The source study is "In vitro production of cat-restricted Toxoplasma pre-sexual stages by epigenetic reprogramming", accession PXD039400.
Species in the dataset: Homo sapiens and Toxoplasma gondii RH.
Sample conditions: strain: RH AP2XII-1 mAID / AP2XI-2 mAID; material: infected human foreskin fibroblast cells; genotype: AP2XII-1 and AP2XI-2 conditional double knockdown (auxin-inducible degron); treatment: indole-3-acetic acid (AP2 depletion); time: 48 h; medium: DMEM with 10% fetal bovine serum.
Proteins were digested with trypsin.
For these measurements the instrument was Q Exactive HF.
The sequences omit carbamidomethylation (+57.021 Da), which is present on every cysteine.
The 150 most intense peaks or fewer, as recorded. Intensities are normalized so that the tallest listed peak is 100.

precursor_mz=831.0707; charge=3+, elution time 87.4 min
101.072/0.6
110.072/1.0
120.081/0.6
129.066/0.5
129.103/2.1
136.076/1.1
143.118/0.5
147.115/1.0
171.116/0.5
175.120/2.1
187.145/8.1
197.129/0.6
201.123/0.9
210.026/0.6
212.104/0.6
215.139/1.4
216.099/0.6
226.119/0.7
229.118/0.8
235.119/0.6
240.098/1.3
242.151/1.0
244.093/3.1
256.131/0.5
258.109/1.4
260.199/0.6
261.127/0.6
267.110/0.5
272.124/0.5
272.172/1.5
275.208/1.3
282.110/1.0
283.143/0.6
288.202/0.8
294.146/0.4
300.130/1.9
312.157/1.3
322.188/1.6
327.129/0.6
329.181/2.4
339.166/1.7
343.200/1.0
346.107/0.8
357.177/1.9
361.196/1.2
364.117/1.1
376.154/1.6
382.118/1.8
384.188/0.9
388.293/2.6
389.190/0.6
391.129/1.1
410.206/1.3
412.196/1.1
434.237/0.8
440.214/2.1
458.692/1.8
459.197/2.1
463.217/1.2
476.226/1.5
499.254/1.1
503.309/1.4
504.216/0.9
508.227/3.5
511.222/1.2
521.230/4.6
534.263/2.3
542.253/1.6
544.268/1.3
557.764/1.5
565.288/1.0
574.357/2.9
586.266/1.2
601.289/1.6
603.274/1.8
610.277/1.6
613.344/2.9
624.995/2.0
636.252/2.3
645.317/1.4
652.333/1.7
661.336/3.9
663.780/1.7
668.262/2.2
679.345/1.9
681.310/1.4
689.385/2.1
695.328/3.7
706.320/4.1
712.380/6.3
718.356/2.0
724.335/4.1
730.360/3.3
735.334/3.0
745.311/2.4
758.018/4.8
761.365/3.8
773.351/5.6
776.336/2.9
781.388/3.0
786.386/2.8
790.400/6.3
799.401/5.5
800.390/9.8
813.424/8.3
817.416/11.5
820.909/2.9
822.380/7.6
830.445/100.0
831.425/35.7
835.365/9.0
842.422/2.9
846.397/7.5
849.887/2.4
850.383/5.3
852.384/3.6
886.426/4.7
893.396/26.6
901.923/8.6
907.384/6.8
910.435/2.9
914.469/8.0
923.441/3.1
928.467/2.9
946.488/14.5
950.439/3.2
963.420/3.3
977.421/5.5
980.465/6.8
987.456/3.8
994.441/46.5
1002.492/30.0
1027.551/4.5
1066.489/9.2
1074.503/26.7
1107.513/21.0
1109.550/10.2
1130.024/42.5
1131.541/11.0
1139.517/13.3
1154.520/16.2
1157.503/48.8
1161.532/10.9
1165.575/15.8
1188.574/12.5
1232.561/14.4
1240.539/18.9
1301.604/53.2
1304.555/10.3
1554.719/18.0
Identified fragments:
Imm-Q: 101.072
Imm-H: 110.072
y1-H2O: 129.103
Imm-Y: 136.076
y1: 147.115
a2: 187.145
b2-H2O: 197.129
b2: 215.139
y2: 275.208
int IQS: 329.181
b3: 343.200
y3: 388.293
b5-NH3: 542.253
y5: 574.357
y6: 689.385
y14++: 846.397
b15-NH3++: 893.396
b15++: 901.923
y15++: 910.435
y8-H2O: 928.467
y8: 946.488
y18-NH3++: 1066.489
y9: 1109.550
y19-H2O++: 1130.024
y13: 1554.719
Potential peptides:
- TIQSEIQHEQSTYEQDADLKK (confident, 99%)
Molecular formula: C105H167N29O41
Organism: Toxoplasma gondii
Observed mass: 2490.190 Da